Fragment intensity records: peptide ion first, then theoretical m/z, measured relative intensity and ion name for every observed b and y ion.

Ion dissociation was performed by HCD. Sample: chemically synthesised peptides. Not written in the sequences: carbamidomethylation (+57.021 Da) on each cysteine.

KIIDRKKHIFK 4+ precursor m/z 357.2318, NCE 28
1) [147.11,40.11] "y1"
2) [204.14,9.12] "y3(2+)"
3) [272.67,28.25] "y4(2+)"
4) [294.18,65.04] "y2"
5) [319.54,18.03] "y7(3+)"
6) [357.89,5.47] "y8(3+)"
7) [395.58,67.68] "y9(3+)"
8) [407.27,25.95] "y3"
9) [427.27,18.33] "b10(3+)"
10) [433.27,96.92] "y10(3+)"
11) [478.81,14.16] "y7(2+)"
12) [536.32,59.08] "y8(2+)"
13) [544.32,14.04] "y4"
14) [592.87,100.00] "y9(2+)"
15) [626.40,10.06] "b5"
16) [754.49,19.42] "b6"

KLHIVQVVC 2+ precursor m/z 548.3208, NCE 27
1) [179.05,100.00] "y1"
2) [242.19,1.56] "b2"
3) [278.12,37.11] "y2"
4) [360.23,10.91] "b6(2+)"
5) [377.19,2.61] "y3"
6) [379.25,4.66] "b3"
7) [409.77,55.27] "b7(2+)"
8) [459.30,35.84] "b8(2+)"
9) [492.33,8.37] "b4"
10) [505.24,5.30] "y4"
11) [591.40,10.63] "b5"
12) [604.31,2.74] "y5"
13) [717.40,0.89] "y6"
14) [719.46,10.88] "b6"
15) [818.52,50.68] "b7"
16) [854.46,1.88] "y7"
17) [917.59,52.25] "b8"
18) [967.54,0.38] "y8"

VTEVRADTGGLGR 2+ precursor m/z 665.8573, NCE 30
1) [175.12,13.29] "y1"
2) [201.12,3.81] "b2"
3) [330.17,2.60] "b3"
4) [402.25,2.38] "y4"
5) [459.27,2.78] "y5"
6) [501.28,100.00] "y10(2+)"
7) [560.32,79.15] "y6"
8) [565.80,3.54] "y11(2+)"
9) [585.34,8.33] "b5"
10) [675.34,8.11] "y7"
11) [746.38,15.81] "y8"
12) [771.40,56.74] "b7"
13) [986.49,6.92] "b10"
14) [1099.57,7.77] "b11"
15) [1156.60,13.31] "b12"

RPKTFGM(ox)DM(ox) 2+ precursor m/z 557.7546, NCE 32
1) [166.05,75.88] "y1"
2) [254.16,36.96] "b2"
3) [281.08,68.26] "y2"
4) [382.26,27.17] "b3"
5) [417.72,8.83] "b7(2+)"
6) [428.12,6.95] "y3"
7) [475.23,100.00] "b8(2+)"
8) [483.30,13.68] "b4"
9) [485.14,14.16] "y4"
10) [630.37,30.76] "b5"
11) [632.21,5.34] "y5"
12) [687.39,33.23] "b6"
13) [834.43,38.43] "b7"
14) [861.35,5.06] "y7"
15) [949.46,26.78] "b8"
16) [958.40,4.27] "y8"